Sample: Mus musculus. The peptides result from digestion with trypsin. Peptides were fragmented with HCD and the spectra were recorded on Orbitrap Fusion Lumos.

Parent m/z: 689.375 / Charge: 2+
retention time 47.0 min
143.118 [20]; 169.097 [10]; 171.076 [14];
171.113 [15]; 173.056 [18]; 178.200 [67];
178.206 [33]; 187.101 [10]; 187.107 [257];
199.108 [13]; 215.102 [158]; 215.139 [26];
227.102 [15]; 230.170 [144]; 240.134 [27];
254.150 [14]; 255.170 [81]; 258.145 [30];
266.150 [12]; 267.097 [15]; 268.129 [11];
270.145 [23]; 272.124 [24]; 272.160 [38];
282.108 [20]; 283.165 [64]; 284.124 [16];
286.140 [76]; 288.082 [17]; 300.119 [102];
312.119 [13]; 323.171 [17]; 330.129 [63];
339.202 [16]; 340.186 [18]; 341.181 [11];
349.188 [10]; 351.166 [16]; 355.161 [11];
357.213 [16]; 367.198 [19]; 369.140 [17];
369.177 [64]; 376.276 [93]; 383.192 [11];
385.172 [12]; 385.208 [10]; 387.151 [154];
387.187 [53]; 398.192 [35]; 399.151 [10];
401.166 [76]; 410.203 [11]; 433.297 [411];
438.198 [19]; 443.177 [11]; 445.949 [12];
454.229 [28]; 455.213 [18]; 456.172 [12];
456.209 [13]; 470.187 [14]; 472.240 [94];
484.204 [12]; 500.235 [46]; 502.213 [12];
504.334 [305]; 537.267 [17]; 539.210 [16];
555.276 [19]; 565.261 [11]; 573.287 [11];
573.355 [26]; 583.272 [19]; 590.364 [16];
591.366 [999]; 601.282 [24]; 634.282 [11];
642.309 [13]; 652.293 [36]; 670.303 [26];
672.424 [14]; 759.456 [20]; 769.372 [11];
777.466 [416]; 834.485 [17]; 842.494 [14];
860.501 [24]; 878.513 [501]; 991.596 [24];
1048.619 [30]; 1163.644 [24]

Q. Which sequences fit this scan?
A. DVDGLTSVSAGK(+229.16) (99%)

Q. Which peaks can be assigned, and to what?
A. 143.118 int(GL-CO), 171.113 int(GL), 173.056 int(DG), 187.107 a2, 215.102 b2, 215.139 int(LT), 230.170 whole tag, 240.134 int(VSA-H2O), 254.150 int(GLT-H2O), 258.145 int(VSA), 272.124 int(VDG), 272.160 int(GLT), 286.140 int(DGL), 312.119 b3-H2O, 330.129 b3, 369.140 b4-H2O, 376.276 y1, 385.208 int(VDGL), 387.151 b4, 387.187 int(DGLT), 433.297 y2, 472.240 a5, 500.235 b5, 504.334 y3, 573.287 a6, 573.355 y4-H2O, 583.272 b6-H2O, 591.366 y4, 601.282 b6, 670.303 b7-H2O, 672.424 y5-H2O, 759.456 y6-H2O, 769.372 b8-H2O, 777.466 y6, 860.501 y7-H2O, 878.513 y7, 991.596 y8, 1048.619 y9, 1163.644 y10

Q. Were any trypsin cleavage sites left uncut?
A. It has none.